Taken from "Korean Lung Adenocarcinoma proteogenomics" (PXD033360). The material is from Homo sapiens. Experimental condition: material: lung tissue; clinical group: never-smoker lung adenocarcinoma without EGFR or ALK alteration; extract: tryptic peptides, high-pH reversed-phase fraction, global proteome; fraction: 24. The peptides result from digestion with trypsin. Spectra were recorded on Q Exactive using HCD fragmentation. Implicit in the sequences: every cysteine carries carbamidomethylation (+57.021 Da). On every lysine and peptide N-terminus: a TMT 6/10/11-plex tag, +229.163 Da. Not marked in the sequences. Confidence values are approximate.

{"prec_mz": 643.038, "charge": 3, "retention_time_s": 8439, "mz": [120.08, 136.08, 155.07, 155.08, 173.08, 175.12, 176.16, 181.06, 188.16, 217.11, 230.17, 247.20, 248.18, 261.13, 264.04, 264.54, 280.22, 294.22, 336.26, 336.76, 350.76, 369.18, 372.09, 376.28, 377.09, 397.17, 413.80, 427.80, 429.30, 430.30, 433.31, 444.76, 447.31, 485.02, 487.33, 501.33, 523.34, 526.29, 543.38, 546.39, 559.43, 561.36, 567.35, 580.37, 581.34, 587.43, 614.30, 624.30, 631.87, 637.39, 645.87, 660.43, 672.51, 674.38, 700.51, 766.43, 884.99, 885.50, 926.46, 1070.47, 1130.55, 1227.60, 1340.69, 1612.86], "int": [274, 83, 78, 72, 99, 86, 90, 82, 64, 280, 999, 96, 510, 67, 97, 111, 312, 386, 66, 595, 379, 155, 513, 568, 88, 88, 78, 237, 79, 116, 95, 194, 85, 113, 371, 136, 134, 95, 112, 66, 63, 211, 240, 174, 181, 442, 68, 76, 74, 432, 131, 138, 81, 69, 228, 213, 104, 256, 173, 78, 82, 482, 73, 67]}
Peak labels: {"y1": 376.28, "y2": 523.34, "y3": 580.37, "y4": 637.39, "y5": 766.43, "y6": 926.46, "y8": 1130.55, "y9": 1227.60, "y9^2+": 614.30, "y10": 1340.69, "b1": 587.43, "b1^2+": 294.22, "b2": 700.51, "b2^2+": 350.76, "b4^2+": 427.80, "b5^2+": 501.33, "b6^2+": 581.34, "b7^2+": 645.87, "b8^2+": 674.38, "a1": 559.43, "a2": 672.51, "PG internal": 155.08, "imm(F)": 120.08, "whole tag": 230.17}
Candidate: KIPGFCEGGFK [0.99]
Matched intensity: 49%; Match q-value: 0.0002; Source protein: Serine incorporator 3 (SERINC3, Q13530); Position in protein: 67-77; Stretches of unproven order: none